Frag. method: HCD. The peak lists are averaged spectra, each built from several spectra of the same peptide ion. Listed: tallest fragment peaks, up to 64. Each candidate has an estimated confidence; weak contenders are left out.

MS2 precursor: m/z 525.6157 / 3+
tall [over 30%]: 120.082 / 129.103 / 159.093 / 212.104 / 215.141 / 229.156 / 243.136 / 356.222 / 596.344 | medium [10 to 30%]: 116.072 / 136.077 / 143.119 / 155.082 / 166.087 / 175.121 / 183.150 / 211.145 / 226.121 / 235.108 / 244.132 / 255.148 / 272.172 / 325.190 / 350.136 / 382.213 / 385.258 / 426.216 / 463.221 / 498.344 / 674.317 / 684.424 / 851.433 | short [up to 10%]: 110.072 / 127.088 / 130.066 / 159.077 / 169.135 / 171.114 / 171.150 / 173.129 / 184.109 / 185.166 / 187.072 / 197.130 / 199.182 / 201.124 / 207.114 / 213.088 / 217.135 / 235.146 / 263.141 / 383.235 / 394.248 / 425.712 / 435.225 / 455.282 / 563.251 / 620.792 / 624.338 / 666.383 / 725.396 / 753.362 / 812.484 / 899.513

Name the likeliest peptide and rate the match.
FSAEQLSQWLIPR, probability 0.99

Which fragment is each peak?
120.082,F immonium
159.093,W immonium
175.121,y1
207.114,a2
235.108,b2
255.148,y2-NH3
272.172,y2
385.258,y3
498.344,y4
563.251,b5
684.424,y5
812.484,y6
899.513,y7

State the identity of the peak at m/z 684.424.
The signal at m/z 684.424 corresponds to y5, namely the last 5 residues (WLIPR), charge 1+.

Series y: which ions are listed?
y1, y2, y3, y4, y5, y6 and y7.